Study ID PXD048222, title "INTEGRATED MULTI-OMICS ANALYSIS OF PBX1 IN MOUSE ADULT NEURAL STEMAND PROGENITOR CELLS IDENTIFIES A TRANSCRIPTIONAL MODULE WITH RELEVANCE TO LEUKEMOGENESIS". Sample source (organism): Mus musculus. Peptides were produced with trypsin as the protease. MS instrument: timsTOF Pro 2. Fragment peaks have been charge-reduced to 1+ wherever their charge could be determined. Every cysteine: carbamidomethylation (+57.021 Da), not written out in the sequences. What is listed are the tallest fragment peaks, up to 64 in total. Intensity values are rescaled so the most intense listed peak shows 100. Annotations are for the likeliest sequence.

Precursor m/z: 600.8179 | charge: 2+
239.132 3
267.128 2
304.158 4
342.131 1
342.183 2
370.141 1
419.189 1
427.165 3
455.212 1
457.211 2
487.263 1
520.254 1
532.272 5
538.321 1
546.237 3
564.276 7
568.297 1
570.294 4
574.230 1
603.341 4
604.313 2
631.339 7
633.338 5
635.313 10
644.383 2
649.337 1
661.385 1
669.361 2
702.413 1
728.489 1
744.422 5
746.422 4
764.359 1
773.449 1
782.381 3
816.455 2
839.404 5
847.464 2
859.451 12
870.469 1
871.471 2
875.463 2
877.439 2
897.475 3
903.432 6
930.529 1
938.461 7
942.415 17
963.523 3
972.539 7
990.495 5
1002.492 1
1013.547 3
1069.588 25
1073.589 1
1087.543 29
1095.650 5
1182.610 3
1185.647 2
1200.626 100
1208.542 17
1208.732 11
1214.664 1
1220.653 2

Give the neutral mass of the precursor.
By the relation M = (m/z − 1.00728) × 2, M is 1199.621 Da.

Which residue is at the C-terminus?
R = arginine.

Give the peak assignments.
y2+ 304.158; y3+ 419.189; y4+ 532.272; y5+ 631.339; y6+ 744.422; y7+ 859.451; y8+ 972.539; y9+ 1069.588; b3+ 342.183; b4+ 457.211; b5+ 570.294; b6+ 669.361; b8+ 897.475; prec+ 1200.626; internal PIDLV 538.321

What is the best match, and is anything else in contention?
MPIDLVIDER 0.95

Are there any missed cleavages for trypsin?
Missed sites: 0.

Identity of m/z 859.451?
You are looking at y7+ at m/z 859.451, which corresponds to the last 7 residues (DLVIDER), charge 1+.

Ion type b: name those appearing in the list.
b3, b4, b5, b6 and b8.